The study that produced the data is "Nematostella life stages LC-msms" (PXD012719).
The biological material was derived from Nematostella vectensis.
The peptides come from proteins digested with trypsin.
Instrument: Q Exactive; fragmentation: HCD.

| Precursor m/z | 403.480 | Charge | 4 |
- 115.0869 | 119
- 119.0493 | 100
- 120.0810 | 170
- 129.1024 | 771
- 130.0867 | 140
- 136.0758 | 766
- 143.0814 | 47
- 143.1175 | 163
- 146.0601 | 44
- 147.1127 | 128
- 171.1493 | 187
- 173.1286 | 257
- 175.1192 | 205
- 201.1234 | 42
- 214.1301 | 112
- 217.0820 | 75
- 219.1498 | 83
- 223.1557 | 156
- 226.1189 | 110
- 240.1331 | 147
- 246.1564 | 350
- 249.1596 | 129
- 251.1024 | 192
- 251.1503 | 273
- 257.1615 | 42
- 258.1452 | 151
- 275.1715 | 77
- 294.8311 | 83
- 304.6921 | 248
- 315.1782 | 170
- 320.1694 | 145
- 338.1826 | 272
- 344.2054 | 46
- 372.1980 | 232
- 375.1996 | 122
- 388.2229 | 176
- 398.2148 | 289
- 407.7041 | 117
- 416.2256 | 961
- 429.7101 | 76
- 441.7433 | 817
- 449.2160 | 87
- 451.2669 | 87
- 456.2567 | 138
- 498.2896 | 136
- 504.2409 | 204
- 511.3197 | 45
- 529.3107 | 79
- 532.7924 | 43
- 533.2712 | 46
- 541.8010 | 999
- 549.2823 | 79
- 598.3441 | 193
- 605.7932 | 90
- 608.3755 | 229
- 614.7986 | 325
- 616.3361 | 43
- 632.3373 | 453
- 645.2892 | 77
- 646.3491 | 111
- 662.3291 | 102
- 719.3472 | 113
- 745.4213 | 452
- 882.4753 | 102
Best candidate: RGTTISLHLKEEAR
Chance of being right: 0.99
Alternatives: -
Modified residues: none | Formula: C68H119N23O22 | Monoisotopic mass: 1609.8900 Da | Protein: Histidine kinase/HSP90-like ATPase domain-containing protein (NEMVEDRAFT_v1g181671, A7RT97) | Neutral mass: 1609.891 Da | Order taken from the database: R1-G2
Fragment ions:
internal IS-CO 173.1286
y1 175.1192
internal IS 201.1234
b2 214.1301
internal LH-CO 223.1557
internal KE-H2O 240.1331
y2 246.1564
internal LH 251.1503
internal KE 258.1452
y7+++ 294.8311
b3 315.1782
internal SLH-H2O 320.1694
internal SLH 338.1826
y3 375.1996
b4-H2O 398.2148
b4 416.2256
y7++ 441.7433
internal ISLH 451.2669
y8++ 498.2896
y4 504.2409
b5 529.3107
y9-H2O++ 532.7924
y9++ 541.8010
y10++ 598.3441
b6 616.3361
y5 632.3373
y6 745.4213
y7 882.4753